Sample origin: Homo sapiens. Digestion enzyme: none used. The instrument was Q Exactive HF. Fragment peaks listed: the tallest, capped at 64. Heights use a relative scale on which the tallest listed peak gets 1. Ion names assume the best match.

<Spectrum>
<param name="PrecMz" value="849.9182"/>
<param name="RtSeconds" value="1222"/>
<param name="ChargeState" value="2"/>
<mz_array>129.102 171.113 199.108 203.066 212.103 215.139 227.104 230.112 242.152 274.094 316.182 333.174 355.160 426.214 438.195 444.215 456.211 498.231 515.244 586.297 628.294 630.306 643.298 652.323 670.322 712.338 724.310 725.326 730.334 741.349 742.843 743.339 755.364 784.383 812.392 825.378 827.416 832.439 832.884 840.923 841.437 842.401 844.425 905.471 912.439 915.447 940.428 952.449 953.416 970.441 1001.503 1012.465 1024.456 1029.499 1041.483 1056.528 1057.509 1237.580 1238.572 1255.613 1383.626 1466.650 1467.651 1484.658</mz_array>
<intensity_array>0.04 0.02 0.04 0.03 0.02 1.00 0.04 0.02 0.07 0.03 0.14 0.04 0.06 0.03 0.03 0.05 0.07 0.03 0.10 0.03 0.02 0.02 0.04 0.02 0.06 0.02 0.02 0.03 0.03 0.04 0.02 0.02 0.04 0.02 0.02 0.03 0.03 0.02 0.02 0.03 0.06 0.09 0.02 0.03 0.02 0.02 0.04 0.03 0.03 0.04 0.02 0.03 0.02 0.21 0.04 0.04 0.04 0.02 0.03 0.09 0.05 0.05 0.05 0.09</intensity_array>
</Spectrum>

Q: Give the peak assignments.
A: 215.14 [y2+]; 316.18 [y3+]; 670.32 [y6+]; 784.38 [y7+]; 1056.53 [y10+]; 203.07 [b2+]; 444.22 [b4+]; 515.24 [b5+]; 643.30 [b6+]; 730.33 [b7+]; 915.45 [b9+]; 1029.50 [b10+]; 1255.61 [b12+]; 628.29 [b12++]; 1383.63 [b13+]; 1484.66 [b14+]; 742.84 [b14++]; 652.32 [y6-H2O+]; 952.45 [y9-NH3+]; 498.23 [b5-NH3+]; 712.34 [b7-H2O+]; 1012.47 [b10-NH3+]; 1237.58 [b12-H2O+]; 1238.57 [b12-NH3+]; 1466.65 [b14-H2O+]; 1467.65 [b14-NH3+]; 1001.50 [a10+]; 840.92 [parent-H2O++]; 171.11 [internal TP-CO]; 199.11 [internal TP]; 212.10 [internal NP]; 227.10 [internal PE]; 230.11 [internal QT]; 242.15 [internal LQ]; 355.16 [internal PEQ]; 456.21 [internal PEQT]; 743.34 [b14++ iso1]; 841.44 [parent-H2O++ iso1]

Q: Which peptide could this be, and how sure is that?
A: SDLQAQSKGNPEQTPV (prob. 0.99)

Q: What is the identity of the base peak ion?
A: That peak, m/z 215.139, is y2+: the last 2 residues (PV), charge 1+.

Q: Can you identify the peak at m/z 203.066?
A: m/z 203.066 is identified as b2+, representing the first 2 residues (SD), charge 1+.

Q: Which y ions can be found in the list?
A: y2, y3, y6, y7 and y10.

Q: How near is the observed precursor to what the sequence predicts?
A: m/z (calc) = 849.9183; error = -0.1 ppm.